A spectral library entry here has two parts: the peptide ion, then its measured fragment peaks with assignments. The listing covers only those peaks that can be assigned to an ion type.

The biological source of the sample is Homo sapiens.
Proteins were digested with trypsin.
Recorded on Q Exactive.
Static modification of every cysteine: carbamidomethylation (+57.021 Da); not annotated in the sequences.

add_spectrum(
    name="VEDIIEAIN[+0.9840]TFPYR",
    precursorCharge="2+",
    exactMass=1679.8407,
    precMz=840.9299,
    productMz=[175.118, 199.179, 201.122, 215.138, 227.174, 229.117, 243.132, 300.153, 344.143, 429.231, 457.227, 683.346, 798.377, 911.456, 1111.531, 1224.625, 1225.620],
    abundance=[85, 33, 84, 23, 4, 61, 13, 7, 100, 8, 8, 48, 38, 9, 21, 19, 21],
    ion=["y1", "int. II-CO", "a2", "int. IE-CO", "int. II", "b2", "int. IE", "int. AIN[+0.9840]", "b3", "a4", "b4", "y5", "y6", "y7", "y9", "y10", "y10 isotope"]
)
Probability: 0.99